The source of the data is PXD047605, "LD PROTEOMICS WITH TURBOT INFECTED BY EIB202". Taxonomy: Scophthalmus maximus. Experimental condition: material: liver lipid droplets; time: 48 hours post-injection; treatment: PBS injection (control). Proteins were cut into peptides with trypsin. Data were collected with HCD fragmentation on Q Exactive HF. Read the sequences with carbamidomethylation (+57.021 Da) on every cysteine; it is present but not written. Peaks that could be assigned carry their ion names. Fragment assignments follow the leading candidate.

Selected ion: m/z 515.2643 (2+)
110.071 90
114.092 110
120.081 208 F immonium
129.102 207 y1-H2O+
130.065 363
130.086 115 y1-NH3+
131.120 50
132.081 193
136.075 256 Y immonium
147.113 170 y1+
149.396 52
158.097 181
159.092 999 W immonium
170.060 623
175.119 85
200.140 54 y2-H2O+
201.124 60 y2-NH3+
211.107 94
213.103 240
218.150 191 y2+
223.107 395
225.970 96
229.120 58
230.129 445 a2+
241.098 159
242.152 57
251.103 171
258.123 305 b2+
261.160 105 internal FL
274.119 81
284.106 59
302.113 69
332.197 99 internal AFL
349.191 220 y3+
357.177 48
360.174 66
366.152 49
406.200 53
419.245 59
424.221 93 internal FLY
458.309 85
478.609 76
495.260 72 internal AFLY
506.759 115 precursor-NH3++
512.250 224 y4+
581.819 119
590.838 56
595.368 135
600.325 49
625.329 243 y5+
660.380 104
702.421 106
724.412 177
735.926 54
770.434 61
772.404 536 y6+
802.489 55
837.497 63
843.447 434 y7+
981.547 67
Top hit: WAFLYMAK, probability 0.99
Modifications: none; Chemical formula: C52H72N10O10S; Calculated mass: 1028.5154 Da; Backbone bonds with an ion: 7 of 7; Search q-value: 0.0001; Stretches of unproven order: none